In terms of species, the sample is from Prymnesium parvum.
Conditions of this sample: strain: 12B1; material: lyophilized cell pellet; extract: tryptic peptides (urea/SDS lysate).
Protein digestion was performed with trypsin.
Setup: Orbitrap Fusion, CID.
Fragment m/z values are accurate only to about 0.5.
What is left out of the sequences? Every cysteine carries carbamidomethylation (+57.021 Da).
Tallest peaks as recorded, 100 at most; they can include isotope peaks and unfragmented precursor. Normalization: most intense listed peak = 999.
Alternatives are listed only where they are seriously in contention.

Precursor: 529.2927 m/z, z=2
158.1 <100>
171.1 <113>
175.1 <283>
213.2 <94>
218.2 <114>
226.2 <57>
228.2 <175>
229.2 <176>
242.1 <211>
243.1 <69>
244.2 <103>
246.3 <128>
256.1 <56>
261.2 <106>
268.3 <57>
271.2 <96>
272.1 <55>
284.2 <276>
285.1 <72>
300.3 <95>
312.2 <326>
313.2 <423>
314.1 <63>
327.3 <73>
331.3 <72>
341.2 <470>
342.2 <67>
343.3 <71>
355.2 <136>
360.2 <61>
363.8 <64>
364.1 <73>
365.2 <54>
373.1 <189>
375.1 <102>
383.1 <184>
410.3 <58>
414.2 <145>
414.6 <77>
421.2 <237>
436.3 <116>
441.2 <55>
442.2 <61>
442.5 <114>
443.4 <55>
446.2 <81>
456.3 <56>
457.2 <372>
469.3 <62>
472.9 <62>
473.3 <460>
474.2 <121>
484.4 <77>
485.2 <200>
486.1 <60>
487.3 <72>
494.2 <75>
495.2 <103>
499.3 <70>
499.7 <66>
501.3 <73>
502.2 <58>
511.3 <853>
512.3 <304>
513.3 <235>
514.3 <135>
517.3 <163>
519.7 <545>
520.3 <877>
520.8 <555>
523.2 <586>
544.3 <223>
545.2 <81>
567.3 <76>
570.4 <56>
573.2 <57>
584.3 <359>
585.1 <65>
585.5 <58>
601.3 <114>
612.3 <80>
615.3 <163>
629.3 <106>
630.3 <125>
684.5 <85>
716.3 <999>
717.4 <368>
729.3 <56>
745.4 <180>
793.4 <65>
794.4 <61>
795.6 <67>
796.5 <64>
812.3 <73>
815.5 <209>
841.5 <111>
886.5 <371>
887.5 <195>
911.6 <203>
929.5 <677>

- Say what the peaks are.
  175.1 = y1+; 246.3 = y2+; 442.2 = y4+; 584.3 = y6+; 171.1 = b2+; 375.1 = b4+; 812.3 = b9+; 158.1 = y1-NH3+; 229.2 = y2-NH3+; 327.3 = y3-H2O+; 567.3 = y6-NH3+; 456.3 = b5-H2O+; 228.2 = b3+ or y2-H2O+; 520.3 = parent-H2O++

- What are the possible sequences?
  VAGM[+15.9949]VAAPVAR
How sure: confident
Lower-ranked matches: none